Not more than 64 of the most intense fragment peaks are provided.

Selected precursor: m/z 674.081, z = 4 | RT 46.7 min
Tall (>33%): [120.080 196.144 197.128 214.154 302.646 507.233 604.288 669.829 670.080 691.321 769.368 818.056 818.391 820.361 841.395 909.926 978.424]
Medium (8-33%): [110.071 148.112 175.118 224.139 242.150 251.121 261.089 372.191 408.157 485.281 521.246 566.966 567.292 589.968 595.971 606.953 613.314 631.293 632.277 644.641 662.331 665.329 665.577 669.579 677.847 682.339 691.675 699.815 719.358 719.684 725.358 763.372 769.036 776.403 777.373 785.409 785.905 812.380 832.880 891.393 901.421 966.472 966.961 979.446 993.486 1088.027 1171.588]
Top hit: QLFMELLHQRPGHQSAESPSMNR (confidence 0.99)
Modifications: none
Formula: C114H181N37O35S2
Explained intensity: 72%
Fragment assignments: [(175.118, "y1"), (507.233, "y4"), (604.288, "y5"), (302.646, "y5(2+)"), (691.321, "y6"), (820.361, "y7"), (891.393, "y8"), (978.424, "y9"), (777.373, "y14(2+)"), (841.395, "y15(2+)"), (909.926, "y16(2+)"), (606.953, "y16(3+)"), (966.472, "y17(2+)"), (644.641, "y17(3+)"), (682.339, "y18(3+)"), (725.358, "y19(3+)"), (769.036, "y20(3+)"), (818.056, "y21(3+)"), (242.150, "b2"), (832.880, "y15-NH3(2+)"), (901.421, "y16-NH3(2+)"), (224.139, "b2-H2O"), (372.191, "b3-NH3"), (631.293, "b5-H2O"), (632.277, "b5-NH3"), (785.409, "b13-H2O(2+)"), (785.905, "b13-NH3(2+)"), (993.486, "b17-NH3(2+)"), (214.154, "a2"), (669.579, "precursor-H2O(4+)"), (669.829, "precursor-NH3(4+)"), (261.089, "internal ME"), (408.157, "internal FME"), (521.246, "internal LFME"), (110.071, "imm. H"), (120.080, "imm. F"), (670.080, "precursor-NH3(4+) iso1"), (769.368, "y20(3+) iso1"), (818.391, "y21(3+) iso1")]

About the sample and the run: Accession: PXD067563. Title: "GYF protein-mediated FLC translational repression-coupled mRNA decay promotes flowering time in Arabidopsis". The biological material was derived from Arabidopsis thaliana. Sample conditions: material: seedlings; time: 1 week old; genotype: gyf-1 complemented with pGYF1-GYF1-GFP; treatment: GFP-Trap pull-down; extract: GFP-Trap immunoprecipitate, on-bead digest. The sample was digested using trypsin. Spectra were recorded on Orbitrap Eclipse using HCD fragmentation.